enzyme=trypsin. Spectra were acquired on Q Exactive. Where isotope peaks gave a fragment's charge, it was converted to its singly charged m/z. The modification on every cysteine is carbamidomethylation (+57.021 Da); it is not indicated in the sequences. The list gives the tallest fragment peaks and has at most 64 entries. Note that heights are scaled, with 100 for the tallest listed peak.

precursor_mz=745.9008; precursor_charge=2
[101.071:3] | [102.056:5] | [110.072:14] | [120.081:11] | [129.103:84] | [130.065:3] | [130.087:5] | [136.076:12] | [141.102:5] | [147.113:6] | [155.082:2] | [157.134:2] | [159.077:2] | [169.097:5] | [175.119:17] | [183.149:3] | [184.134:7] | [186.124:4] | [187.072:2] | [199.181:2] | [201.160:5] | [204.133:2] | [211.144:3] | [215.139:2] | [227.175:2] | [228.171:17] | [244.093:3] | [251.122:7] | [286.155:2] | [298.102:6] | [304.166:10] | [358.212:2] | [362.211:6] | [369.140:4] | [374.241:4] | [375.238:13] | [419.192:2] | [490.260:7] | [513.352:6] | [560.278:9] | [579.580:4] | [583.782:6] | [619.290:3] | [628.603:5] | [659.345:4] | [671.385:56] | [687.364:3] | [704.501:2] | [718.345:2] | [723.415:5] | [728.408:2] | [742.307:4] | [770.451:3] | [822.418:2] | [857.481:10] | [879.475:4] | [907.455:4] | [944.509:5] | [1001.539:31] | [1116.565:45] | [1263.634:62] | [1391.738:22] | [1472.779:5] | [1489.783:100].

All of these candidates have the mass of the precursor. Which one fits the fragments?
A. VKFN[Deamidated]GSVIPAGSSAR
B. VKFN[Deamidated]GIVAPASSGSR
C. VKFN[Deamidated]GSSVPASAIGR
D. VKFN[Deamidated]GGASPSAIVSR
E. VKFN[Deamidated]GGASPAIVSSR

Answer C: VKFN[Deamidated]GSSVPASAIGR. Matched b and y ions: 10 for A, 9 for B, 12 for C, 9 for D and 9 for E.

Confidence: high
Assignments: 175.119 (y(1)), 671.385 (y(7)), 770.451 (y(8)), 857.481 (y(9)), 944.509 (y(10)), 1001.539 (y(11)), 1116.565 (y(12)), 1263.634 (y(13)), 1391.738 (y(14)), 228.171 (b(2)), 375.238 (b(3)), 490.260 (b(4)), 687.364 (y(14)-H2O^2), 211.144 (b(2)-NH3), 358.212 (b(3)-NH3), 141.102 (PA-CO internal), 159.077 (AS internal), 169.097 (PA internal), 120.081 (immonium F)